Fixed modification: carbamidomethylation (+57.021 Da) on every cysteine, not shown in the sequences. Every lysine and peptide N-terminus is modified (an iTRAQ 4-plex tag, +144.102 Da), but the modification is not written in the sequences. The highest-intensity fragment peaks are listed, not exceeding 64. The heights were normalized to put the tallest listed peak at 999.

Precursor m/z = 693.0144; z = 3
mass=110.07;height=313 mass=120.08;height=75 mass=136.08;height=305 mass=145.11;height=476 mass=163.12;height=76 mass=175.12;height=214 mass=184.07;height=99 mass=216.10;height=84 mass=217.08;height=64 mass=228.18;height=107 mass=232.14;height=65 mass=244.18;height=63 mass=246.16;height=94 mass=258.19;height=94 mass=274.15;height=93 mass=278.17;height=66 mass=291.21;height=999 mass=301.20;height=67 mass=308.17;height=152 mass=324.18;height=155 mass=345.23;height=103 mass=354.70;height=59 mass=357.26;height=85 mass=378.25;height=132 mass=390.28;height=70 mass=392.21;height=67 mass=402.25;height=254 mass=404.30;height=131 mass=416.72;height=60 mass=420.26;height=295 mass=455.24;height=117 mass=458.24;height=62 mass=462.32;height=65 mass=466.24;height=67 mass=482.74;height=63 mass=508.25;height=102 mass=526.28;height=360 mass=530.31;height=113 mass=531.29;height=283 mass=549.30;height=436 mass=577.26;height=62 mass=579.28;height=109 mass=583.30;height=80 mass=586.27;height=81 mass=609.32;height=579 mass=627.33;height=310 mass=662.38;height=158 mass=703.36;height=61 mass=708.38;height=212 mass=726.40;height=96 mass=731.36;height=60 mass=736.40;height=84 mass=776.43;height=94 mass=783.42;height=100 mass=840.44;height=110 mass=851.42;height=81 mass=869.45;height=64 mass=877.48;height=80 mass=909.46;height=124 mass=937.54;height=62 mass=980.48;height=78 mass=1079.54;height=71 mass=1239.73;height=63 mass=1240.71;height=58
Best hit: YFATVGGSASDTNIEEK
Certainty: confident
Also possible: none
Formula: C85[13C]6H141N21[15N]2O32; Error: -2.0 ppm; Backbone bonds with an ion: 14 of 16; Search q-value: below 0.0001; Neutral mass: 2076.021 Da; Order not fixed by the main ion series: S8-A9, S10-D11
Ions assigned:
291.21  y1
420.26  y2
549.30  y3
662.38  y4
776.43  y5
877.48  y6
1079.54  y8
308.17  b1
455.24  b2
526.28  b3
627.33  b4
726.40  b5
783.42  b6
840.44  b7
402.25  y2-H2O
531.29  y3-H2O
609.32  b4-H2O
708.38  b5-H2O
909.46  b8-H2O
216.10  internal TN
217.08  internal DT
120.08  imm. F
136.08  imm. Y
145.11  tag ion

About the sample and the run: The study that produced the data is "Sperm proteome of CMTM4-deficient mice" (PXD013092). Sampled organism(s): Mus musculus. Sample details: material: sperm; itraq mix: Cmtm4 knockout and wild type. Proteins were cut into peptides with trypsin. Mass spectrometer: Q Exactive.